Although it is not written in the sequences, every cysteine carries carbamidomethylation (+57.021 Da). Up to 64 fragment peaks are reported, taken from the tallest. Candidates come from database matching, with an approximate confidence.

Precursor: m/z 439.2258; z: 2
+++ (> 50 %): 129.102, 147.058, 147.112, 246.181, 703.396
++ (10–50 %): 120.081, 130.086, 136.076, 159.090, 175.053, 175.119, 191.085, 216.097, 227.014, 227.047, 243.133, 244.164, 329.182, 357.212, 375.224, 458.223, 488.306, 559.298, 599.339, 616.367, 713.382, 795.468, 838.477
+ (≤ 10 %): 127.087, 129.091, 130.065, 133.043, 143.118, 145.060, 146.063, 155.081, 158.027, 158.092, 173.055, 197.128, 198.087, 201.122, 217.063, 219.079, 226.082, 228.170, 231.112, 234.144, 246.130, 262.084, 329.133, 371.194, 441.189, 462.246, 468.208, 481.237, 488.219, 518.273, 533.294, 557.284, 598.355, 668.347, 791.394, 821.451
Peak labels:
m/z 147.112: y1 +K
m/z 246.181: y2 +V
m/z 375.224: y3 +E
m/z 488.306: y4 +L
m/z 616.367: y5 +Q
m/z 703.396: y6 +S
m/z 175.053: b1 +(+43.01)-M
m/z 262.084: b2 +S
m/z 129.102: y1-18
m/z 130.086: y1-17
m/z 228.170: y2-18
m/z 357.212: y3-18
m/z 598.355: y5-18
m/z 599.339: y5-17
m/z 147.058: a1
m/z 198.087: internal SQ-18
m/z 216.097: internal SQ
m/z 243.133: internal LE
m/z 329.182: internal SQL
m/z 371.194: internal QLE
m/z 458.223: internal SQLE
Peptide call: (+43.01)-MSQLEVK 90%
Elemental formula: C36H64N10O13S | Precursor error: -0.5 ppm | Matched intensity: 60% | Taxon: Homo sapiens | Measured neutral mass: 876.437 Da

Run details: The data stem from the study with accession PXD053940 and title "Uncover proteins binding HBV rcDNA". In terms of species, the sample is from Homo sapiens. Biotinylated HBV rcDNA on streptavidin magnetic beads incubated 5 min with HepG2-NTCP-K7 extract; washed, proteins eluted in 8 M urea, digested; LC-MS/MS on Orbitrap Exploris 480. Sample details: strain: HepG2-NTCP-K7; material: cell extract; time: 5 min; extract: streptavidin bead pull-down, urea elution. Proteolysis was carried out with trypsin. Mass spectrometer Orbitrap Exploris 480, fragmentation HCD.